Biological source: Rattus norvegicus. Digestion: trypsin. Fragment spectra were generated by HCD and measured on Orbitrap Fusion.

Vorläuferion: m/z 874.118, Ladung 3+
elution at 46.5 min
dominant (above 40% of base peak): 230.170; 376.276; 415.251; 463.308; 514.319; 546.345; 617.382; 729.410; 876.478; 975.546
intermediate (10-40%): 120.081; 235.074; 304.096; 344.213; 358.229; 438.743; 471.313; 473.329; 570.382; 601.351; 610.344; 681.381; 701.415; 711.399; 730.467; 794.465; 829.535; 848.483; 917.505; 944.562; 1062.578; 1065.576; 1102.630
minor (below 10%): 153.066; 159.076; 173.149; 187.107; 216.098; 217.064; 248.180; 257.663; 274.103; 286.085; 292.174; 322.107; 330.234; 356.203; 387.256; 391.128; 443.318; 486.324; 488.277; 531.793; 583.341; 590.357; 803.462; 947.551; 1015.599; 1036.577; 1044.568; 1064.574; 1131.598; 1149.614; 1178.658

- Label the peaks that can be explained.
  F immonium 120.08 | internal-SA 159.08 | internal-VS 187.11 | internal-SQ 216.10 | internal-SM(+15.99)-H2O 217.06 | whole tag 230.17 | internal-SM(+15.99) 235.07 | internal-SAD 274.10 | internal-SSM(+15.99)-H2O 304.10 | internal-SSM(+15.99) 322.11 | b1 344.21 | y1 376.28 | a2 387.26 | b2 415.25 | y2 463.31 | a3 486.32 | b3 514.32 | y8-NH3++ 531.79 | y3-CH4SO 546.35 | b4-H2O 583.34 | b4 601.35 | y3 610.34 | y4-CH4SO 617.38 | y4 681.38 | a5 701.42 | b5-H2O 711.40 | b5 729.41 | y5-CH4SO 730.47 | y5 794.47 | y6-CH4SO 829.54 | a6 848.48 | b6 876.48 | y7-CH4SO 944.56 | a7 947.55 | b7 975.55 | y8-CH4SO 1015.60 | b8-H2O 1044.57 | b8 1062.58 | y9-CH4SO 1102.63 | b9-H2O 1131.60 | b9 1149.61

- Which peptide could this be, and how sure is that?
  (+229.16)-NAVSQFVSSM(+15.99)SASADVLAM(+15.99)SK(+229.16), 99%